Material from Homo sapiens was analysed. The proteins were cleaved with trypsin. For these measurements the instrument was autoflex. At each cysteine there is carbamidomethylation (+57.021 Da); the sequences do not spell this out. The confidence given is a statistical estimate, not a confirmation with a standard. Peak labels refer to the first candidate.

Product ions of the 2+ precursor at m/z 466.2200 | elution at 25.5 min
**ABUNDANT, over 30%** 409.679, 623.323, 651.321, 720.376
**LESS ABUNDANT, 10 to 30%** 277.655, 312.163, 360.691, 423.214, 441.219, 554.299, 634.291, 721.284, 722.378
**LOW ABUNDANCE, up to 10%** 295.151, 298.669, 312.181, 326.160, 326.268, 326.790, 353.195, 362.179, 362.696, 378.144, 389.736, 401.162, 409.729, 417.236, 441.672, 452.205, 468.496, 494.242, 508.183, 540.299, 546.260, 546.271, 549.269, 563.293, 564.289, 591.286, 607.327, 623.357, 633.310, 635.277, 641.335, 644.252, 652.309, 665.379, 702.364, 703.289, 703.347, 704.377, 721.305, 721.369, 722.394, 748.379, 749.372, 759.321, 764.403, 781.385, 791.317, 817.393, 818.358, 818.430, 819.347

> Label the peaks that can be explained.
  312.18 y2 +HR
  441.22 y3 +E
  554.30 y4 +L
  277.66 y4²⁺
  721.31 y5 +S(+79.97)
  818.36 y6 +P
  409.68 y6²⁺
  378.14 b3 +LPS(+79.97)
  295.15 y2-NH3
  423.21 y3-H2O
  623.32 y5-H3PO4
  703.29 y5-H2O
  312.16 y5-H3PO4²⁺
  720.38 y6-H3PO4
  360.69 y6-H3PO4²⁺
  401.16 y6-NH3²⁺
  417.24 parent-H3PO4²⁺

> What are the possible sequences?
LPS(+79.97)LEHR
Confidence: confident, 99%

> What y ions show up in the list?
y2, y3, y4, y5 and y6.

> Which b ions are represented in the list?
b3.

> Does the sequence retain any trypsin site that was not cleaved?
It has none.